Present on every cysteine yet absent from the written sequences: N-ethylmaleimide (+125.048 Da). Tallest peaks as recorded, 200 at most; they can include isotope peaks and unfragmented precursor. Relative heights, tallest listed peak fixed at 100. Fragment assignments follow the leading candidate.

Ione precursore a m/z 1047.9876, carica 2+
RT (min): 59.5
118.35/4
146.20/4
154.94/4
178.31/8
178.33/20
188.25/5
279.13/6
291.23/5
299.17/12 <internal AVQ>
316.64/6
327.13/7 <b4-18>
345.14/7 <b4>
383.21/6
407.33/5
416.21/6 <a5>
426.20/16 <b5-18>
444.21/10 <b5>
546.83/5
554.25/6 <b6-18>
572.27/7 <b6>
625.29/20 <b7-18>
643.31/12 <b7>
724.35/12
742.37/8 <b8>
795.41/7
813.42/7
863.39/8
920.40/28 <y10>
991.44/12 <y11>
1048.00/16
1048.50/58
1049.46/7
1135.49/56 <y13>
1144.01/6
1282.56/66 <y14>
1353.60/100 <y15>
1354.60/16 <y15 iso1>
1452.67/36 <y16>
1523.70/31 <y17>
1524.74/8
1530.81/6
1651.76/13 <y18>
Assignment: EGSAVQAVAFSGAGGTGGGPMMR [0.90]
Modifications: none
Calculated monoisotopic mass: 2093.9623 Da
Mass error: -0.8 ppm
Cleavages seen: 9 of 22
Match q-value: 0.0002
Observed mass: 2093.961 Da
Residues the ladder does not order: E1-A4, S11-G12, G14-R23

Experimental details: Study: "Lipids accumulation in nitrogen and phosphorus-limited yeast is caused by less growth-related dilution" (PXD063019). Species in the dataset: Yarrowia lipolytica and Rhodotorula toruloides. Sample conditions: strain: IFO0880; material: cells; method: label-free data-dependent acquisition, Orbitrap Fusion Lumos. Protease used: trypsin. Fragmentation was carried out by HCD.